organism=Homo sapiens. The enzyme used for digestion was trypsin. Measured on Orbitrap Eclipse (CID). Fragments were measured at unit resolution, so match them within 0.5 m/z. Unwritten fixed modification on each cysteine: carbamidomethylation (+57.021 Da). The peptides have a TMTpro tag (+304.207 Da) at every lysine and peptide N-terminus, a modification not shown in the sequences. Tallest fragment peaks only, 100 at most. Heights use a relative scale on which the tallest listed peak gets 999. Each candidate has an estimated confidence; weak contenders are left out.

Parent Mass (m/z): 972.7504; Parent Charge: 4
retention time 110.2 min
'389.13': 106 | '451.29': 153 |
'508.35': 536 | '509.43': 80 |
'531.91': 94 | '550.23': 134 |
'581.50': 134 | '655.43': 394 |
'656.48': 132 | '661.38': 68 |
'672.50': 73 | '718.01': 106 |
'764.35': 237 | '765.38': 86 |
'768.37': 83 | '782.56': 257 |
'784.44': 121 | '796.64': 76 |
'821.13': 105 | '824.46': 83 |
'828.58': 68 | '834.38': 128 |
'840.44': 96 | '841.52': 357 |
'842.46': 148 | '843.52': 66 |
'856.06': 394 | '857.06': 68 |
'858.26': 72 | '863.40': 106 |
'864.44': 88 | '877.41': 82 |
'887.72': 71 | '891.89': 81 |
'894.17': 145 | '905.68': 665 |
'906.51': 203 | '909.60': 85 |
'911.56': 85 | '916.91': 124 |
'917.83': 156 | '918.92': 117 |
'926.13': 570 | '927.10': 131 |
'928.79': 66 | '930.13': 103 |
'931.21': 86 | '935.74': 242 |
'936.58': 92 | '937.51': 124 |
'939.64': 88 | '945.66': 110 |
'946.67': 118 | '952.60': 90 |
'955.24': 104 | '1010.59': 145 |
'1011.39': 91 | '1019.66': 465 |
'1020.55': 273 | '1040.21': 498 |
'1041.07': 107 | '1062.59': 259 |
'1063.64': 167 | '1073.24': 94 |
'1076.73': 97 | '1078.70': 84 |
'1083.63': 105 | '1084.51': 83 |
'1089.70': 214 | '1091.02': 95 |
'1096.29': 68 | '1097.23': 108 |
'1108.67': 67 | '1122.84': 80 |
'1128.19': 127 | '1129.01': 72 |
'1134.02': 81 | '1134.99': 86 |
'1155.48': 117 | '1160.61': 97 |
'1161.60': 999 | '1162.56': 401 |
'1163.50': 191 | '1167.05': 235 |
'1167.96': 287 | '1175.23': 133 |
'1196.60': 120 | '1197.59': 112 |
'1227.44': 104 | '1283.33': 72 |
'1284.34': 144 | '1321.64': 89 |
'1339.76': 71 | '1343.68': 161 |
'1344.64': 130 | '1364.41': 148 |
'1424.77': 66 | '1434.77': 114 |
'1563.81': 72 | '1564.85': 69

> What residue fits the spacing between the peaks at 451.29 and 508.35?
Spacing 57.06 -> glycine (G), residue mass 57.02.

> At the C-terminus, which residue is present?
Lysine (K)

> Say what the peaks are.
451.29 y1, 508.35 y2, 655.43 y3, 784.44 y4, 841.52 y5, 1083.63 y7, 821.13 y13 2+, 926.13 y15 2+, 1040.21 y17 2+, 1089.70 y18 2+, 1284.34 y21 2+, 1364.41 y22 2+, 834.38 b5, 1062.59 b7, 1161.60 b8, 1321.64 b9, 661.38 b9 2+, 1434.77 b10, 1563.81 b11, 856.06 b12 2+, 905.68 b13 2+, 1019.66 b15 2+, 1175.23 b18 2+, 824.46 y5-NH3, 509.43 y2 13C, 656.48 y3 13C, 842.46 y5 13C, 1063.64 b7 13C, 1084.51 y7 13C, 1162.56 b8 13C, 1564.85 b11 13C

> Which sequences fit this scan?
EESLAEVVCLEM[+15.9949]VDLPLTGAQAELEGEFGK
Estimated probability: 99%

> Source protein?
ER membrane protein complex subunit 1 (EMC1, Q8N766), residues 446 to 475.